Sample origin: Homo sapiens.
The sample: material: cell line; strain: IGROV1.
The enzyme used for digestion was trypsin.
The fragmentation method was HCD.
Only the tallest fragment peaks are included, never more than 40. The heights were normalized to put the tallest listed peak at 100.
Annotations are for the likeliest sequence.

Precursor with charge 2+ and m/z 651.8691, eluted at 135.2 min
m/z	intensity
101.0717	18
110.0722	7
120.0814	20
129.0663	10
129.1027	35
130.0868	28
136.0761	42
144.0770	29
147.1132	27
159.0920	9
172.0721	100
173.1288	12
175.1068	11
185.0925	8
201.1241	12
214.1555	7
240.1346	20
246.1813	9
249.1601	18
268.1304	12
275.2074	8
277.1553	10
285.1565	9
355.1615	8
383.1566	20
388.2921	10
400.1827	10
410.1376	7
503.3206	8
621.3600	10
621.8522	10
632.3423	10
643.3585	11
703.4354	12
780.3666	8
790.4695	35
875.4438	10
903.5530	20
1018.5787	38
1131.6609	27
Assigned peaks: 147.1132 -> y1, 275.2074 -> y2, 388.2921 -> y3, 503.3206 -> y4, 703.4354 -> y6, 790.4695 -> y7, 903.5530 -> y8, 1018.5787 -> y9, 1131.6609 -> y10, 172.0721 -> b1, 285.1565 -> b2, 400.1827 -> b3, 129.1027 -> y1-H2O, 130.0868 -> y1-NH3, 268.1304 -> b2-NH3, 383.1566 -> b3-NH3, 144.0770 -> a1, 643.3585 -> prec-NH3^2+, 173.1288 -> internal-LS-CO, 201.1241 -> internal-LS, 101.0717 -> imm(Q)
Shortlist:
  (carb)-QIDLSTVDLKK: 0.99
Chemical formula: C56H99N15O20; Calculated mass: 1301.7191 Da; Matched intensity: 67%; Protein: Mesencephalic astrocyte-derived neurotrophic factor (MANF, P55145); Organism: Homo sapiens; Order not fixed by the main ion series: T6-V7